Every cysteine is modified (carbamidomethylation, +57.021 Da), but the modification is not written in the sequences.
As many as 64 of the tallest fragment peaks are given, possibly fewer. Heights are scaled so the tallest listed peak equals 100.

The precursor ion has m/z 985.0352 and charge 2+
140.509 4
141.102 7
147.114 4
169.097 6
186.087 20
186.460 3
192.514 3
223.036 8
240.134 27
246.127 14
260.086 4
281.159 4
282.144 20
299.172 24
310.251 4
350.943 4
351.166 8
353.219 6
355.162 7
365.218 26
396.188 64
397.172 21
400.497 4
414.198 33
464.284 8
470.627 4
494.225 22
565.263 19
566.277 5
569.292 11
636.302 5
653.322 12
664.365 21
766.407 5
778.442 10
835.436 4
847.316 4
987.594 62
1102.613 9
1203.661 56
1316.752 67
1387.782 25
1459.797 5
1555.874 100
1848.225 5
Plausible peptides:
1) QGLDPAALTDPIIAEVFAK, 99%
Modifications: none | Chemical formula: C90H145N21O28 | Mass error: -0.5 ppm | Intensity explained: 89% | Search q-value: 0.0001 | Measured neutral mass: 1968.056 Da
Fragment ions: {"147.114": "y1 +K", "365.218": "y3 +FA", "464.284": "y4 +V", "664.365": "y6 +AE", "987.594": "y9 +PII", "1102.613": "y10 +D", "1203.661": "y11 +T", "1316.752": "y12 +L", "1387.782": "y13 +A", "1555.874": "y15 +PA", "778.442": "y15++", "186.087": "b2 +QG", "299.172": "b3 +L", "414.198": "b4 +D", "653.322": "b7 +PAA", "766.407": "b8 +L", "281.159": "b3-H2O", "282.144": "b3-NH3", "396.188": "b4-H2O", "397.172": "b4-NH3", "494.225": "b5-NH3", "565.263": "b6-NH3", "636.302": "b7-NH3", "141.102": "internal PA-CO", "169.097": "internal PA", "240.134": "internal PAA", "353.219": "internal PAAL", "355.162": "internal DPAA", "569.292": "internal PAALTD"}

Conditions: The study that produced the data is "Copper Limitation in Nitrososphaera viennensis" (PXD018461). This sample is of Nitrososphaera viennensis EN76 origin. Conditions of this sample: strain: EN76; material: cells; treatment: copper limitation (TETA chelator); time: 13 days; extract: TRIzol protein extract. The protease here was trypsin. Acquisition was done on Q Exactive Plus. These are deconvoluted peaks, so an ion of higher charge, the precursor included, can appear at its 1+ m/z.